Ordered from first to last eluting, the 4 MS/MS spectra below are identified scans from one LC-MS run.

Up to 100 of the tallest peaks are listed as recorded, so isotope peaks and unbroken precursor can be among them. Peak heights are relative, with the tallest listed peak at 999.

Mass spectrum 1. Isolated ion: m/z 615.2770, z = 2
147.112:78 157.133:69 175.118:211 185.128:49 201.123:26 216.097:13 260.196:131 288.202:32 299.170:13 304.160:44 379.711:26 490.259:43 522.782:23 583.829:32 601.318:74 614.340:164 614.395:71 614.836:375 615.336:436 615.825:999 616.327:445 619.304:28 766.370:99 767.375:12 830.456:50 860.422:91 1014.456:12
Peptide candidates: {"TNTM[+15.9949]FESVER": "secure"}
Formula: C50H80N14O20S
Precursor mass error: +0.0 ppm
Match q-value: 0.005
Explained peaks: y1 (175.12); y6 (766.37); y2 (304.16); y4 (490.26); y5 (619.30); b2 (216.10); y6 13C (767.38); y8 (1014.46)

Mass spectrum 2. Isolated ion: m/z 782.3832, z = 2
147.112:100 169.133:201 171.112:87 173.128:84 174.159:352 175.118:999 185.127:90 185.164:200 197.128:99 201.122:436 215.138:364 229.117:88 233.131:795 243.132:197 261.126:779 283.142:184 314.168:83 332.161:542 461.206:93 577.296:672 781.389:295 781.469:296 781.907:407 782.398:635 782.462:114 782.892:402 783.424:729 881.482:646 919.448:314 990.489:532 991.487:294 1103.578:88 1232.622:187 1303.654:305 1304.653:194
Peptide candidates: {"M[+15.9949]LAELAVNEPEGFK": "probable"}
Formula: C69H110N16O23S
Precursor mass error: -8.4 ppm
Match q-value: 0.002
Explained peaks: a2 (233.13); b2 (261.13); y5 (577.30); b3 (332.16); y9 (990.49); EL-28 internal (215.14); y8 (919.45); y12 (1303.65); y9 13C (991.49); EL internal (243.13); y12 13C (1304.65); y11 (1232.62); y1 (147.11); b2-64 (197.13); b4 (461.21); LA internal (185.13); y10 (1103.58); AV internal (171.11); LAE internal (314.17)

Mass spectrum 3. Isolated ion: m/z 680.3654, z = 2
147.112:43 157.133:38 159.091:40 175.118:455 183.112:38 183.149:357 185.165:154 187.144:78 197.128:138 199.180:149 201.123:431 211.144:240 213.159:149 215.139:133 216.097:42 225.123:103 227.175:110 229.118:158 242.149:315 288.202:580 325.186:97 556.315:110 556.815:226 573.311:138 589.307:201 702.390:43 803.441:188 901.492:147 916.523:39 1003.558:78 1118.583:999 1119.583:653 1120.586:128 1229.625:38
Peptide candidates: {"LQDSLTIWDLR": "secure"}
Formula: C61H98N16O19
Precursor mass error: -2.3 ppm
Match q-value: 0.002
Explained peaks: y9 (1118.58); y9 13C (1119.58); y2 (288.20); y1 (175.12); SL internal (201.12); b2 (242.15); y4 (589.31); y6 (803.44); DL internal (229.12); LT-18 internal (197.13); LT internal (215.14); y9 13C2 (1120.59); b2-17 (225.12); y8 (1003.56); LT-28 internal (187.14); y5 (702.39); immonium W (159.09); y7 (916.52); SL-18 internal (183.11)

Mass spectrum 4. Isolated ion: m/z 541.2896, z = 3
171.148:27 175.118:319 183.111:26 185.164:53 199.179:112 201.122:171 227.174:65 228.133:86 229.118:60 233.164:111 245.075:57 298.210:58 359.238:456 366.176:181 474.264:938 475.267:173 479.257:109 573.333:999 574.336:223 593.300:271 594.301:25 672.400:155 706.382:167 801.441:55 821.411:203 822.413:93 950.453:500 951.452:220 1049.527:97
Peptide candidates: {"DLHLNLDEVVDIAR": "secure"}
Formula: C70H116N20O24
Precursor mass error: -0.1 ppm
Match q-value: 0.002
Explained peaks: y5 (573.33); y4 (474.26); b8 (950.45); y3 (359.24); y1 (175.12); b5 (593.30); y5 13C (574.34); b8 13C (951.45); b7 (821.41); b3 (366.18); y4 13C (475.27); a2 (201.12); b6 (706.38); y6 (672.40); b4 (479.26); b9 (1049.53); b7 13C (822.41); LN internal (228.13); b2 (229.12); DE internal (245.08); y7 (801.44); b5 13C (594.30)

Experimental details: Ancient dental calculus from individuals of the western Eurasian steppe, from the Eneolithic to the Late Bronze Age, was analysed by shotgun palaeoproteomics. The aim was to detect dietary milk proteins and their animal source, and to test whether dairying began at the start of the Early Bronze Age. Each run is one individual's calculus extract. Sample details: organism: Homo sapiens; material: dental calculus (ancient). Enzymatic digestion was performed using trypsin. The mass spectrometer was Q Exactive HF.